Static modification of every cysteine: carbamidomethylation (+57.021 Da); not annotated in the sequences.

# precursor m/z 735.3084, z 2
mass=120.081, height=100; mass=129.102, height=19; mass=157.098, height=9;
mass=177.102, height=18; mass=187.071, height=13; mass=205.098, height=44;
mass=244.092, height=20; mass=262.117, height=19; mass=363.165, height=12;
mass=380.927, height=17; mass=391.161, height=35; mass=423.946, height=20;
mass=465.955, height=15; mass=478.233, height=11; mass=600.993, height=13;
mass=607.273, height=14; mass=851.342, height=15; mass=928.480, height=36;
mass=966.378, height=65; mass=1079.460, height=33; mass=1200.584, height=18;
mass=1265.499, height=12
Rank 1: FGGEIDDEEMEAK
ID confidence: 0.99
Chemical formula: C61H92N14O26S
Precursor mass error: -0.4 ppm
Share of listed intensity explained: 77%
Bonds covered: 7 of 12
Protein's organism: Caenorhabditis elegans
Observed mass: 1468.602 Da
Peak assignments: 120.081 imm F, 129.102 y1-18, 177.102 a2, 187.071 GE internal, 205.098 b2, 244.092 GGE internal, 262.117 b3, 363.165 a4, 391.161 b4, 478.233 y4, 607.273 y5, 851.342 y7, 966.378 y8, 1079.460 y9, 1265.499 y11

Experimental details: The sample under study is from Caenorhabditis elegans. Conditions of this sample: material: whole animals, neuronal proteins labelled by TurboID; genotype: pkc-1(nj3) loss of function; pan-neuronal TurboID; time: young adult; extract: streptavidin-enriched proteins, total peptides. The protein sample was treated with trypsin for digestion. For these measurements the instrument was Q Exactive HF and fragmentation was done by HCD.